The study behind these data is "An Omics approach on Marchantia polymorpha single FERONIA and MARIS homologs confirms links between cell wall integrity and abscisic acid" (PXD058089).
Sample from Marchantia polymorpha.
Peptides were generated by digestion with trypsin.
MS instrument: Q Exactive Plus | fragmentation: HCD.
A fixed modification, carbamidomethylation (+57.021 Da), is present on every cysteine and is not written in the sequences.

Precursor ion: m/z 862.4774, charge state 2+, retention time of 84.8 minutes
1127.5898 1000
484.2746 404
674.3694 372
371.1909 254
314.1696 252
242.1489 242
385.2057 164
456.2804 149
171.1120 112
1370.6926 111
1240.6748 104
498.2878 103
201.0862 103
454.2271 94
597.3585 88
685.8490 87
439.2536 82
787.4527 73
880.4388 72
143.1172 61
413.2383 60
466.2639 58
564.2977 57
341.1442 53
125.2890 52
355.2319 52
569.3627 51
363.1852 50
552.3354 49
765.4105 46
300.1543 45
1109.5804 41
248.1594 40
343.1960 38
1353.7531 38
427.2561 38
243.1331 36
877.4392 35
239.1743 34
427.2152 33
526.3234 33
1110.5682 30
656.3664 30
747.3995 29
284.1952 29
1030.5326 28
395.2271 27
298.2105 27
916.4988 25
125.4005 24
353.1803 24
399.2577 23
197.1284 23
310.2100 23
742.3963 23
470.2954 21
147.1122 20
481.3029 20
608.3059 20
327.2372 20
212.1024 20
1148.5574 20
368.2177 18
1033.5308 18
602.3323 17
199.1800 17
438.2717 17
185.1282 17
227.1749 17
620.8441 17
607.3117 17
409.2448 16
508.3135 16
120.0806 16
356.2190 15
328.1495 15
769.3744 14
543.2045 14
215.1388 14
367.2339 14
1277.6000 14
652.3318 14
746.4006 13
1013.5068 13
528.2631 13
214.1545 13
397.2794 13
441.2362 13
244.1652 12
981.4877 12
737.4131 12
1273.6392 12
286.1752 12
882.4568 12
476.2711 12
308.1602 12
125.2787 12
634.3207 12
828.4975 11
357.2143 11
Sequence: AVAELIPNELPTIDTK
Estimated probability: 99%
Modified residues: none
Chemical formula: C77H130N18O26
Error: -0.1 ppm
Intensity explained: 72%
Bond coverage: 13 of 15
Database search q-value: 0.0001
Protein: Clathrin light chain (AXG93_3661s1410, A0A176VMV7)
Organism: Marchantia polymorpha
What each peak is: 143.1172: a2 | 147.1122: y1 | 171.1120: b2 | 197.1284: TI-H2O internal | 199.1800: LI-CO internal | 201.0862: AE internal | 212.1024: PN internal | 214.1545: a3 | 215.1388: TI internal | 227.1749: LI internal | 242.1489: b3 | 243.1331: EL internal | 248.1594: y2 | 300.1543: VAE internal | 314.1696: AEL internal | 341.1442: PNE internal | 343.1960: a4 | 353.1803: b4-H2O | 356.2190: ELI internal | 363.1852: y3 | 371.1909: b4 | 413.2383: VAEL internal | 427.2152: PTID internal | 427.2561: AELI internal | 438.2717: LIPN internal | 454.2271: IPNE internal | 456.2804: a5 | 466.2639: b5-H2O | 476.2711: y4 | 484.2746: b5 | 528.2631: PTIDT internal | 564.2977: y10++ | 569.3627: a6 | 597.3585: b6 | 620.8441: y11++ | 652.3318: PNELPT internal | 674.3694: y6 | 787.4527: y7 | 916.4988: y8 | 1013.5068: y9-NH3 | 1030.5326: y9 | 1109.5804: y10-H2O | 1110.5682: y10-NH3 | 1127.5898: y10 | 1240.6748: y11 | 1353.7531: y12